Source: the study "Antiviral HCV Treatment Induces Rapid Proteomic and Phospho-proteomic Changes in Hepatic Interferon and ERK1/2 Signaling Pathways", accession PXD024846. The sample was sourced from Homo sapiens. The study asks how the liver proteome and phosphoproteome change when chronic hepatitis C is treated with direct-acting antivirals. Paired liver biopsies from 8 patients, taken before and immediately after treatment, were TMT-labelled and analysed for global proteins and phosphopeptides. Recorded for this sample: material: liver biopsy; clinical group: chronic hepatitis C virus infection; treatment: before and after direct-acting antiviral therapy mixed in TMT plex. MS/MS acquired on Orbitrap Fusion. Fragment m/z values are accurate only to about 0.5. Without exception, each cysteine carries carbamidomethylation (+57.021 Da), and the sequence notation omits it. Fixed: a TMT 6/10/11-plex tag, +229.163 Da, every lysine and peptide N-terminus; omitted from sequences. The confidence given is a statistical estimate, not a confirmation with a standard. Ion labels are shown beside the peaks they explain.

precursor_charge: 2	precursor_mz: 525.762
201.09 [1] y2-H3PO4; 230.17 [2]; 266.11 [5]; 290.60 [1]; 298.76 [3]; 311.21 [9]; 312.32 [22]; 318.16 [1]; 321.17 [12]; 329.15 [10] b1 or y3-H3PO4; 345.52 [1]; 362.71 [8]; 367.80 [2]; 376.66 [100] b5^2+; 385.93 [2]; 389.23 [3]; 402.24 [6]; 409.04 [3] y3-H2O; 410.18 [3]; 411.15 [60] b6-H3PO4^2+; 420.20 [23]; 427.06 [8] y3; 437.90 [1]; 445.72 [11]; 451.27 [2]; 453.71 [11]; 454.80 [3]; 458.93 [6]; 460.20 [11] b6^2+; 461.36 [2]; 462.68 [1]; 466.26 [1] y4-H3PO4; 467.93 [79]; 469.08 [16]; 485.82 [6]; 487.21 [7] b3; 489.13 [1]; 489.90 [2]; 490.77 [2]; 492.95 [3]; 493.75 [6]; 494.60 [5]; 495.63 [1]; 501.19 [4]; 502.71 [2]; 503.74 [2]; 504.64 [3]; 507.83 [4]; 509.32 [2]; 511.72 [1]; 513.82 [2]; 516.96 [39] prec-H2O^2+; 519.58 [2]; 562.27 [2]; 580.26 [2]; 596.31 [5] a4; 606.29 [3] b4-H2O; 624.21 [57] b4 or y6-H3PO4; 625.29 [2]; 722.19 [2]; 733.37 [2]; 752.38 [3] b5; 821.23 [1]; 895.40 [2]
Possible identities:
- VGTHQS[+79.9663]L [98%]
Elemental formula: C39[13C]4H73N11[15N]O16P; Explained intensity: 51%; Order not shown by the fragments: V1-T3